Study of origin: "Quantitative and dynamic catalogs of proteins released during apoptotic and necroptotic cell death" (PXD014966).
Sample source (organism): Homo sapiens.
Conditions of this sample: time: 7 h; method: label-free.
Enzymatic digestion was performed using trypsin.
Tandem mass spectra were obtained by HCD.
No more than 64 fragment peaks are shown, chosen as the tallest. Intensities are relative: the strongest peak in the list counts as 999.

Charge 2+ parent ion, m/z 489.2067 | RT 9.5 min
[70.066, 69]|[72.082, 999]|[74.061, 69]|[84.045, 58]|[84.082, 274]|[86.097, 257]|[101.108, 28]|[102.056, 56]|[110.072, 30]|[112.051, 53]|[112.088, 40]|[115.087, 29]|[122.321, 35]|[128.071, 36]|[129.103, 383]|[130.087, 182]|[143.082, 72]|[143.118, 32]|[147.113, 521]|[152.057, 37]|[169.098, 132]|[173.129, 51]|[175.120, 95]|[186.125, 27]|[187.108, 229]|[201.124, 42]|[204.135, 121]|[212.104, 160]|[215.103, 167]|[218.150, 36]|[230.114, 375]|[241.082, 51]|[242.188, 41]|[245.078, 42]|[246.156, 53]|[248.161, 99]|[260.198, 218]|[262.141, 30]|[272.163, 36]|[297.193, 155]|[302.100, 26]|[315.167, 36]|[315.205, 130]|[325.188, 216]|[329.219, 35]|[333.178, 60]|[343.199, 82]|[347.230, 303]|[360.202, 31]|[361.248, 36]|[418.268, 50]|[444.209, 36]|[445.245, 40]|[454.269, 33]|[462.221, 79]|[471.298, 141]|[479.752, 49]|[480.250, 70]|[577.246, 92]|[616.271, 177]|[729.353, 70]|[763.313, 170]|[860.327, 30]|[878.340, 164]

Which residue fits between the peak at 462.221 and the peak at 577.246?
The two peaks differ by 115.025; this matches aspartate (D), residue mass 115.027.

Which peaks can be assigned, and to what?
72.082 (immonium V) | 84.045 (immonium E-H2O) | 84.082 (immonium K-NH3) | 101.108 (immonium K) | 102.056 (immonium E) | 129.103 (y1-H2O) | 130.087 (y1-NH3) | 147.113 (y1) | 186.125 (y2-H2O) | 187.108 (a2) | 204.135 (y2) | 215.103 (b2) | 302.100 (DGE internal) | 315.167 (y3-H2O) | 333.178 (y3) | 444.209 (y4-H2O) | 462.221 (y4) | 577.246 (y5) | 763.313 (y7) | 860.327 (y8-H2O) | 878.340 (y8)

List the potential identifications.
VDGEDEEGK, probability 0.99